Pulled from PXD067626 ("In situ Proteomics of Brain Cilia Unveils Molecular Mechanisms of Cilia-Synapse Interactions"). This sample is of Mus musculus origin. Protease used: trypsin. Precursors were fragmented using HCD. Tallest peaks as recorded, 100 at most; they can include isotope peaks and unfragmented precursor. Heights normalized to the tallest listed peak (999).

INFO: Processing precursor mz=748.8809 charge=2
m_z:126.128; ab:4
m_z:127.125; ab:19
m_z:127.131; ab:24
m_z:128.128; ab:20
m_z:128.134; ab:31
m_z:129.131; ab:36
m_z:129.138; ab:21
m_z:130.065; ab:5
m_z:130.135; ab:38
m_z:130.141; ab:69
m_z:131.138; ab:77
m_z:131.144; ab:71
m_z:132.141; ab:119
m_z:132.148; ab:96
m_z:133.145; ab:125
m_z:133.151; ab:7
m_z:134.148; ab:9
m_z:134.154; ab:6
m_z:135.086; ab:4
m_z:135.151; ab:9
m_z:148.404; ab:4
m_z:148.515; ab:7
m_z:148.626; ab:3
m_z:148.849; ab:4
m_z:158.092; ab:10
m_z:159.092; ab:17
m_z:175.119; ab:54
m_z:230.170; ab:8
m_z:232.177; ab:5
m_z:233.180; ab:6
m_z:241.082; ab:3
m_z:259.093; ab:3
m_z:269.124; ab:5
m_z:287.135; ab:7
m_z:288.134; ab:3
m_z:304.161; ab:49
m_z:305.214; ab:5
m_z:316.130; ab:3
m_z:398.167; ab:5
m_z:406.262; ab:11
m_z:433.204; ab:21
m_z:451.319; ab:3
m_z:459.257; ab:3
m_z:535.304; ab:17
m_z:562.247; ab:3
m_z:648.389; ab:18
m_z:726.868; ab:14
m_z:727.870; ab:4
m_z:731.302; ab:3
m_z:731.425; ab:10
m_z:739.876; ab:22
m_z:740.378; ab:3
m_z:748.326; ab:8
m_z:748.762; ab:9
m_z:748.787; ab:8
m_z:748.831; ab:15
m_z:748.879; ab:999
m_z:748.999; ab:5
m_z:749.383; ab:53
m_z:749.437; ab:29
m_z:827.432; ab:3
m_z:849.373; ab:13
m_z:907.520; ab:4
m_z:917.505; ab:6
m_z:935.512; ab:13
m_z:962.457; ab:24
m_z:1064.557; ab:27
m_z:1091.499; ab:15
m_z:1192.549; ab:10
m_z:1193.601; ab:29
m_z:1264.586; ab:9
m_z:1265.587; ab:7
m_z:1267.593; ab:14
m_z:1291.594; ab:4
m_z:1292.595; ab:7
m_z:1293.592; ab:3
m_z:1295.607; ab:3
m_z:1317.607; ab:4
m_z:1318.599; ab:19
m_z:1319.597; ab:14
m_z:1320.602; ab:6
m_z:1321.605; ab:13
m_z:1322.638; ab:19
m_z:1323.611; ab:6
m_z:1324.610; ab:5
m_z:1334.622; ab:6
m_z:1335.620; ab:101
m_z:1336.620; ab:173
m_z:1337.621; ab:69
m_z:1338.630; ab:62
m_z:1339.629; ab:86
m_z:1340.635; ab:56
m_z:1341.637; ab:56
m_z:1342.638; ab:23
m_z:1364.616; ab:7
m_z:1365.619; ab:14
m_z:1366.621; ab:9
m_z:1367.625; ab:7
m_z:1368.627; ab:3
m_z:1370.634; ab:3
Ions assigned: y1+ +R at 175.12 | y2+ +E at 304.16 | y3+ +E at 433.20 | y4+ +E at 562.25 | y6+ +TW at 849.37 | y7+ +L at 962.46 | y8+ +E at 1091.50 | b1+ +[TMTpro]-T at 406.26 | b2+ +E at 535.30 | b3+ +L at 648.39 | b5+ +TW at 935.51 | b6+ +E at 1064.56 | b7+ +E at 1193.60 | b8+ +E at 1322.64 | y1-NH3+ at 158.09 | y2-NH3+ at 287.14 | y5-NH3+ at 731.30 | b4-H2O+ at 731.43 | b5-H2O+ at 917.51 | a5+ at 907.52 | precursor-H2O++ at 739.88 | precursor++ at 748.88 | imm(W) at 159.09 | cleaved tag at 305.21 | tag reporter at 126.13 | tag reporter at 127.13 | tag reporter at 127.13 | tag reporter at 128.13 | tag reporter at 128.13 | tag reporter at 129.13 | tag reporter at 129.14 | tag reporter at 130.14 | tag reporter at 130.14 | tag reporter at 131.14 | tag reporter at 131.14 | tag reporter at 132.14 | tag reporter at 132.15 | tag reporter at 133.15 | tag reporter at 133.15 | tag reporter at 134.15 | tag reporter at 134.15 | tag reporter at 135.15 | precursor-H2O++ isotope at 740.38 | precursor++ isotope at 749.38
Suggested sequence: [TMTpro]-TELTWEEER (prob. 0.99)
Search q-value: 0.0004
From protein: Small ribosomal subunit protein mS27 (Mrps27, Q8BK72)
Location: 194-202